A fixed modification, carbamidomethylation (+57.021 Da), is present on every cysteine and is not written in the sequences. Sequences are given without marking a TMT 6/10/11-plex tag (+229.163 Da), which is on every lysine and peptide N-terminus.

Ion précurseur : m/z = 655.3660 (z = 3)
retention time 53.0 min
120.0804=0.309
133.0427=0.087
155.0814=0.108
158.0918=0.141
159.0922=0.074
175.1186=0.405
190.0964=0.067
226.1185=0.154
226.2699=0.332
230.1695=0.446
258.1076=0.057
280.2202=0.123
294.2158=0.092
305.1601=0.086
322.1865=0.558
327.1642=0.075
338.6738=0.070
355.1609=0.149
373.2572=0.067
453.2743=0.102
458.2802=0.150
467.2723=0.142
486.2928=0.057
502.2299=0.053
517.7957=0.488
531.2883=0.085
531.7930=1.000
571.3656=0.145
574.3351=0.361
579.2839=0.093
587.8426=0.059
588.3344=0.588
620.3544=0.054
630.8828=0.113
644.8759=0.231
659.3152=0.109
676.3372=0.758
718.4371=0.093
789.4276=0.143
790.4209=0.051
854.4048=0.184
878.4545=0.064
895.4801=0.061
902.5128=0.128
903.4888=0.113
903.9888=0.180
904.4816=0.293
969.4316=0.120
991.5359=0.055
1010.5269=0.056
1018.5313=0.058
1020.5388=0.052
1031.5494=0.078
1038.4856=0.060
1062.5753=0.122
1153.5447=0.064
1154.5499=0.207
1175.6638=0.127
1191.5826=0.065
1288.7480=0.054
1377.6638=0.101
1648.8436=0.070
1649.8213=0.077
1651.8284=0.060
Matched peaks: {"y1": 175.1186, "y2": 322.1865, "y3 2+": 226.1185, "y5": 579.2839, "y6": 676.3372, "y6 2+": 338.6738, "y7": 789.4276, "y8": 902.5128, "y9": 1031.5494, "y10": 1191.5826, "y11": 1377.6638, "b1 2+": 294.2158, "b3 2+": 467.2723, "b4": 1062.5753, "b4 2+": 531.7930, "b5": 1175.6638, "b5 2+": 588.3344, "b6": 1288.7480, "b6 2+": 644.8759, "b11 2+": 895.4801, "y1-NH3": 158.0918, "y2-NH3": 305.1601, "y6-NH3": 659.3152, "int(PG)": 155.0814, "int(GAE)": 258.1076, "int(PGAE)": 355.1609, "int(PGAEF)": 502.2299, "immonium F": 120.0804, "immonium C(cam)": 133.0427, "immonium W": 159.0922, "tag ion": 230.1695}
Interpretation: KWCELIPGAEFR, very high, 99%
Modified residues: only the fixed ones
Intensity explained: 61%
Bond coverage: 10 of 11
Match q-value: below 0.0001
Protein match: Translation initiation factor eIF2 assembly protein (CDC123, O75794)
Protein positions: 168-179
Observed mass: 1963.076 Da
Order not shown by the fragments: G8-A9

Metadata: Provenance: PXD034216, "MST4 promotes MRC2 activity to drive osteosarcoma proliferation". The sample was prepared from Homo sapiens. Experimental condition: strain: SaOS-2; material: osteosarcoma cells; tmt mix: MST4 overexpression and empty vector control, three replicates each. Peptides were produced with trypsin as the protease. Spectra from Orbitrap Fusion, fragmentation method HCD.